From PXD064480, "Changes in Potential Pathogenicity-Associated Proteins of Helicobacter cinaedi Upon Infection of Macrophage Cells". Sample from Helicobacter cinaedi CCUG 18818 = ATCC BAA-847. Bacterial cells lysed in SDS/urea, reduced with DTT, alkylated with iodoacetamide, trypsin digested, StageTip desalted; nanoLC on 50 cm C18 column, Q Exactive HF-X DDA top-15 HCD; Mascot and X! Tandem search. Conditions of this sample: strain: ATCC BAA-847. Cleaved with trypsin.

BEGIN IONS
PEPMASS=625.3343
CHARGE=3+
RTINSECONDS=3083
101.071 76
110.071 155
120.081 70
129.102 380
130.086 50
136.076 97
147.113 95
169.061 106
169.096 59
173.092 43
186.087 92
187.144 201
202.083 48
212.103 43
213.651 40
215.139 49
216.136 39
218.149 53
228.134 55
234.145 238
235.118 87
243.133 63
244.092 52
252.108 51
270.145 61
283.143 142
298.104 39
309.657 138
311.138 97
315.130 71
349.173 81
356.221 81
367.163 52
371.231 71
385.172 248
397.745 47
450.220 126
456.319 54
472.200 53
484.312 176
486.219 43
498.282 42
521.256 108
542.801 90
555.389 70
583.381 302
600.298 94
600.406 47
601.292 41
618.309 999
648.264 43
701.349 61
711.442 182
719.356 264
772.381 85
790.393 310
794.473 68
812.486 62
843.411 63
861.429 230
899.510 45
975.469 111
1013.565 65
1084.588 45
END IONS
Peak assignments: y1 +K (147.113), y2 +S (234.145), y3 +D (349.173), y4 +T (450.220), y5 +A (521.256), y6 +P (618.309), y6^2 (309.657), y7 +T (719.356), y8 +A (790.393), y9 +A (861.429), y10 +N (975.469), b3 +KLE (371.231), b4 +I (484.312), b5 +V (583.381), b6 +Q (711.442), b6^2 (356.221), b7 +T (812.486), b8 +S (899.510), b9 +N (1013.565), b10 +A (1084.588), b10^2 (542.801), y1-H2O (129.102), y1-NH3 (130.086), y2-H2O (216.136), y6-H2O (600.298), y7-H2O (701.349), y8-H2O (772.381), y9-H2O (843.411), b7-H2O (794.473), b7-H2O^2 (397.745), b9-H2O^2 (498.282), a4 (456.319), a5 (555.389), int. PA (169.096), int. AT (173.092), int. NA (186.087), int. SN (202.083), int. LE-CO (215.139), int. VQ (228.134), int. LE (243.133), int. ATP (270.145), int. PATD (385.172), int. PATDS (472.200), imm Q (101.071)
Candidate peptides:
1. KLEIVQTSNAATPATDSK: confident
Formula: C79H136N22O30
Calculated monoisotopic mass: 1872.9793 Da
Intensity explained: 79%
From protein: Superoxide dismutase (sodF, A0AAI8MN44)
Position in protein: 132-149
Precursor neutral mass: 1872.981 Da
Stretches of unproven order: K1-E3